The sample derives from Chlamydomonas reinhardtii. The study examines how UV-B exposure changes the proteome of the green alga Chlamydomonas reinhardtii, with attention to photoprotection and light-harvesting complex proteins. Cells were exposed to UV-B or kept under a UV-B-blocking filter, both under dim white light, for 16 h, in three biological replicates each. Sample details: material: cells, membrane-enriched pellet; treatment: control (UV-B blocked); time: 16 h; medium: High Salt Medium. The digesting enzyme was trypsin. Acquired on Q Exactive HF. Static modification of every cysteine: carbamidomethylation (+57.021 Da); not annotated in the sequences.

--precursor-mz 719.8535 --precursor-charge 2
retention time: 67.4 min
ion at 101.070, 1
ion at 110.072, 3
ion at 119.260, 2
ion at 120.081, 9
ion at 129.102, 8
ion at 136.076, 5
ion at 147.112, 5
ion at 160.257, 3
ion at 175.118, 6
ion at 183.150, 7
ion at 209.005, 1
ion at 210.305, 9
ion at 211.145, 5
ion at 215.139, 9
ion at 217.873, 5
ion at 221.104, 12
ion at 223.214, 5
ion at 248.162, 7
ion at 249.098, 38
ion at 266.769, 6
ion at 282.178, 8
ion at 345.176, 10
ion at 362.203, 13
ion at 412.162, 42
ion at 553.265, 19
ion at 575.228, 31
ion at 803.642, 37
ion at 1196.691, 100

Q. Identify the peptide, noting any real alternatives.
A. (-17.03)-QHYYLEFLNTK [0.99]

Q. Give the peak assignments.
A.
412.162,b3
249.098,b2
575.228,b4
553.265,internal-YLEF
362.203,y3
221.104,a2
345.176,y3-17
120.081,imm. F
129.102,y1-18
248.162,y2
136.076,imm. Y
147.112,y1
110.072,imm. H
101.070,imm. Q

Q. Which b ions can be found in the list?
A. b2, b3 and b4.

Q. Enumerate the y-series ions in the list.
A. y1, y2 and y3.

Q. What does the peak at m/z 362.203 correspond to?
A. The signal at m/z 362.203 corresponds to y3, namely the last 3 residues (NTK), charge 1+.

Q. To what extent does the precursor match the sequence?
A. Referenced to the computed m/z of 719.8537, the error is -0.3 ppm.